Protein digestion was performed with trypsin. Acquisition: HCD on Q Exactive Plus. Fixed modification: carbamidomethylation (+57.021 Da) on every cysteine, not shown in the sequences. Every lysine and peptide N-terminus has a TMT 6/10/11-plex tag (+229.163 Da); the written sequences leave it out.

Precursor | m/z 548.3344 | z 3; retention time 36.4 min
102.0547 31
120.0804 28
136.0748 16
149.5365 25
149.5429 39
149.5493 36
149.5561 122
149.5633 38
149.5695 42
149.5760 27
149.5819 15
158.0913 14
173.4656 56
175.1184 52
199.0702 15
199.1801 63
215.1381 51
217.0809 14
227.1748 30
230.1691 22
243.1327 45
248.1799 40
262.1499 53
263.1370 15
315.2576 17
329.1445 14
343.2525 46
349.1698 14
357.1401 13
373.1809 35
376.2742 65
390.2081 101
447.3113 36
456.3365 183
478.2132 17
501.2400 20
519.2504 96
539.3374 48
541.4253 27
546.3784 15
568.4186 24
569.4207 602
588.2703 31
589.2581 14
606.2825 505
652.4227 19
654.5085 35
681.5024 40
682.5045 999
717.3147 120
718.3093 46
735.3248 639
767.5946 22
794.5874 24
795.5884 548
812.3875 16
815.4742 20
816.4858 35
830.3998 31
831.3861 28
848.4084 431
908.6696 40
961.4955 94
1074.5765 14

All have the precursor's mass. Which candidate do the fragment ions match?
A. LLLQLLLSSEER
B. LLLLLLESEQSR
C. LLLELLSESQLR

B, which is LLLLLLESEQSR. Matched b and y fragment ions: 5 for A, 15 for B and 5 for C.

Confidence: almost certain
Peak labels:
  102.0547 E immonium
  158.0913 y1-NH3
  175.1184 y1
  199.0702 int(ES-H2O)
  199.1801 int(LL-CO)
  215.1381 int(LE-CO)
  217.0809 int(ES)
  227.1748 int(LL)
  230.1691 intact tag
  243.1327 int(LE)
  262.1499 y2
  315.2576 a1
  343.2525 b1
  373.1809 y3-NH3
  390.2081 y3
  456.3365 b2
  501.2400 y4-H2O
  519.2504 y4
  541.4253 a3
  569.4207 b3
  588.2703 y5-H2O
  589.2581 y5-NH3
  606.2825 y5
  654.5085 a4
  682.5045 b4
  717.3147 y6-H2O
  735.3248 y6
  767.5946 a5
  795.5884 b5
  830.3998 y7-H2O
  831.3861 y7-NH3
  848.4084 y7
  908.6696 b6
  961.4955 y8
  1074.5765 y9